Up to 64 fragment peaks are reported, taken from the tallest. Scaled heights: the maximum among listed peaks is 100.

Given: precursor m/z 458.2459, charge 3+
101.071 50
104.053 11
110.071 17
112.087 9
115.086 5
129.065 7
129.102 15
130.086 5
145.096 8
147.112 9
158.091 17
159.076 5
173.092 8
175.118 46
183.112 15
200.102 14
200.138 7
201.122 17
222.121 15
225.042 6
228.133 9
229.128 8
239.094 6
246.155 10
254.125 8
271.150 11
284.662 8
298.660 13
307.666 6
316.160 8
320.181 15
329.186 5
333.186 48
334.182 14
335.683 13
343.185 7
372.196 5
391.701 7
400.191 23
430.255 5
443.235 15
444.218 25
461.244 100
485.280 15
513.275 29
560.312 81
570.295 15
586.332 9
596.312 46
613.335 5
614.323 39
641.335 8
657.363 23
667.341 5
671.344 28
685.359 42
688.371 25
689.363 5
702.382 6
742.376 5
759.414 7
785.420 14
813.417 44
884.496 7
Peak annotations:
175.12 → y1
246.16 → y2
333.19 → y3
461.24 → y4
560.31 → y5
688.37 → y6
759.41 → y7
271.15 → b2
400.19 → b3
513.28 → b4
614.32 → b5
307.67 → b5++
685.36 → b6
343.19 → b6++
813.42 → b7
158.09 → y1-NH3
229.13 → y2-NH3
316.16 → y3-NH3
443.24 → y4-H2O
444.22 → y4-NH3
222.12 → y4-H2O++
671.34 → y6-NH3
335.68 → y6-H2O++
742.38 → y7-NH3
254.13 → b2-NH3
596.31 → b5-H2O
298.66 → b5-H2O++
334.18 → b6-H2O++
372.20 → a3
485.28 → a4
586.33 → a5
657.36 → a6
785.42 → a7
145.10 → TA-CO internal
159.08 → SA internal
173.09 → TA internal
200.10 → AQ internal
200.14 → QV-CO internal
228.13 → QV internal
101.07 → imm Q
112.09 → imm R-NH3
Leading candidate: NRELTAQVQSAR
P(correct): 0.99
Alternative assignments: n/a
Modified residues: none; Formula: C55H97N21O20; Calculated mass: 1371.7219 Da; Bond coverage: 10 of 11; Order taken from the database: N1-R2

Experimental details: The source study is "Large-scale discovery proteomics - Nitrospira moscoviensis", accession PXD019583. The sample was obtained from Nitrospira moscoviensis. Sample details: run type: fraction series; strain: M-1; genome: NZ_CP011801.1; material: cells; medium: NOB mineral salts medium with nitrite; setting: membrane bioreactor, steady state; extract: soluble protein fraction, high pH reversed-phase fractionated; fraction: high pH fraction 3. The peptides come from proteins digested with trypsin. The data come from Q Exactive.